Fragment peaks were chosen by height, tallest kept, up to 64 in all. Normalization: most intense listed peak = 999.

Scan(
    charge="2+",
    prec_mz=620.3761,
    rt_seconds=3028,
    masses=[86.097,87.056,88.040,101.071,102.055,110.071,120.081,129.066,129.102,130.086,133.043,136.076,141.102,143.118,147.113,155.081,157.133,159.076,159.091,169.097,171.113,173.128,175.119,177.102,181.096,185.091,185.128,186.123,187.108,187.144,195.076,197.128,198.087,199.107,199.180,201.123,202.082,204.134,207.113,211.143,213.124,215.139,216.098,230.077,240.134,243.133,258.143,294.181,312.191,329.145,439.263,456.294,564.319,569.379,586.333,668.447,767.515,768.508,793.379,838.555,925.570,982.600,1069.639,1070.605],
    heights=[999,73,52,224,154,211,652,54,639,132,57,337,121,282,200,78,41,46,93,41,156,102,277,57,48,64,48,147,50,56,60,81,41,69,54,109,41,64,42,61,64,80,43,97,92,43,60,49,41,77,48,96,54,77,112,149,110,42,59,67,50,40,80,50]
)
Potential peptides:
* VASGSAVVLPLAR - 0.99
Modified residues: none
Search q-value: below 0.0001
From protein: Interferon alpha-inducible protein 27, mitochondrial (IFI27, P40305)
Residues: 20-32
Neutral mass: 1238.738 Da
Order not shown by the fragments: V1-A2, G4-S5, P10-A12
Identified fragments:
y1	175.119
y4	456.294
y5	569.379
y6	668.447
y7	767.515
y8	838.555
y10	982.600
y11	1069.639
b2	171.113
b3	258.143
y4-NH3	439.263
b3-H2O	240.134
a2	143.118
int(ASG-H2O)	198.087
int(ASG)	216.098
imm L/I	86.097

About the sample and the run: The sample was prepared from Homo sapiens. Cells lysed in urea/thiourea/CHAPS buffer, proteins stacked in acrylamide gel, in-gel trypsin digestion; label-free LC-MS on Ultimate 3000 RSLC with 2 h gradient and Q Exactive Plus, data-dependent top10; MaxQuant LFQ. The proteins were cleaved with trypsin. Fragmentation mode: HCD.